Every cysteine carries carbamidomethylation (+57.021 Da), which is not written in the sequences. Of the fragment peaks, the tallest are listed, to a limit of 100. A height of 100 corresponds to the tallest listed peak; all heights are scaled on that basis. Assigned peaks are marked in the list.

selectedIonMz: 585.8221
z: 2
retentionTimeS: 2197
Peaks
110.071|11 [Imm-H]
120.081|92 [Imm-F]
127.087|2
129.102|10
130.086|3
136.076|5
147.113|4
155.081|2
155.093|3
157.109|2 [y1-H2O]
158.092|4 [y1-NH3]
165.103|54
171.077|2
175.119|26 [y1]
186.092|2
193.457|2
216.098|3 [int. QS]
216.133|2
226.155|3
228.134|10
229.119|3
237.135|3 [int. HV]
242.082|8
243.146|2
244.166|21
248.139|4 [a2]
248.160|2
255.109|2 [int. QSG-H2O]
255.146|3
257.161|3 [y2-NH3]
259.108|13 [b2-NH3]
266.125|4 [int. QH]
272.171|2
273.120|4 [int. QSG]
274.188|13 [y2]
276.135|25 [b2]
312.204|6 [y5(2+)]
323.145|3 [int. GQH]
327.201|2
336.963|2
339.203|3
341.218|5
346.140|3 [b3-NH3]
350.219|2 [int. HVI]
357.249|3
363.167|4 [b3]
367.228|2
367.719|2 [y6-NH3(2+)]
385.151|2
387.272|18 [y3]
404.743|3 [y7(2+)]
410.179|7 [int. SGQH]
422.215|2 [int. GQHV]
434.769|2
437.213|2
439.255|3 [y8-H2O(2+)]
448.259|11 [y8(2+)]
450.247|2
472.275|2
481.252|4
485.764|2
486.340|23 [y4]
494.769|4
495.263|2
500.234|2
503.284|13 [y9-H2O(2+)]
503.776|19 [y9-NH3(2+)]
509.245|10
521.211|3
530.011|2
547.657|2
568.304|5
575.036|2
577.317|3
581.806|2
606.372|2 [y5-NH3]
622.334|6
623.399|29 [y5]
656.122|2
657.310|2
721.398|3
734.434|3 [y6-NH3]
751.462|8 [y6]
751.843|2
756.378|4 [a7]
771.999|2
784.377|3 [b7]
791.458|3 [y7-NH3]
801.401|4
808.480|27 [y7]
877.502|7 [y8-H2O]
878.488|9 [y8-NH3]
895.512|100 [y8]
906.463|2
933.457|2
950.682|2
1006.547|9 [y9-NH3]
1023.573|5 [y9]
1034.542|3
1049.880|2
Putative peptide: FQSGQHVIVR (very high)
Elemental formula: C52H83N17O14
Calculated monoisotopic mass: 1169.6305 Da
Precursor mass error: -0.8 ppm
Intensity explained: 69%
Cleavages seen: 9 of 9
Protein match: Vesicle-fusing ATPase (NSF, P46459)
Protein positions: 29-38
Species: Homo sapiens
Residues whose order the peaks leave open: none

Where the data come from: The sample was obtained from Homo sapiens. Conditions of this sample: clinical group: histologically normal; time: adult; material: frontal cortex; extract: basic reversed-phase peptide fractionation; method: basic reversed-phase fractionation, LTQ Orbitrap Elite; fraction: 02. Fragmentation | HCD.